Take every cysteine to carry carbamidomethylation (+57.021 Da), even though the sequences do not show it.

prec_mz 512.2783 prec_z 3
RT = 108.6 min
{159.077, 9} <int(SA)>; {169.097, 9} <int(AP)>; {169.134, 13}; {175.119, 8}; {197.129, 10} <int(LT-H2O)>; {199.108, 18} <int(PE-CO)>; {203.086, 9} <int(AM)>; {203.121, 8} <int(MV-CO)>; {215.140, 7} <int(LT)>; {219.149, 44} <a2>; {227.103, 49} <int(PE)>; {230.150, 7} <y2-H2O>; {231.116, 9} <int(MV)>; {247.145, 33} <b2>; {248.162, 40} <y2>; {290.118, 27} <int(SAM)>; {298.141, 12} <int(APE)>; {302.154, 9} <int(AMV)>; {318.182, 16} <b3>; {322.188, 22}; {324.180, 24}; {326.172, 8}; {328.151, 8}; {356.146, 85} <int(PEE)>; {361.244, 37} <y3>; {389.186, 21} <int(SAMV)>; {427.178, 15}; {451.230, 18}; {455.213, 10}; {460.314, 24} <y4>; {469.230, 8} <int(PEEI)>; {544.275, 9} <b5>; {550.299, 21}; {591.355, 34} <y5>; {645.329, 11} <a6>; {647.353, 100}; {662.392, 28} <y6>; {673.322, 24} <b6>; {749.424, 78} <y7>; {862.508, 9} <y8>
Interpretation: VFAPEEISAMVLTK
Posterior probability: 99%
Molecular formula: C70H115N15O21S | Calculated monoisotopic mass: 1533.8113 Da | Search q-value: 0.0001 | Residues whose order the peaks leave open: V1-F2, P4-E5, T13-K14

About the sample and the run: Taxon: Bombyx mori. Sample conditions: material: whole animal; time: egg, freshly laid (white); stage: egg. Proteins were digested with trypsin. How were the spectra acquired? On Orbitrap Exploris 480, using HCD.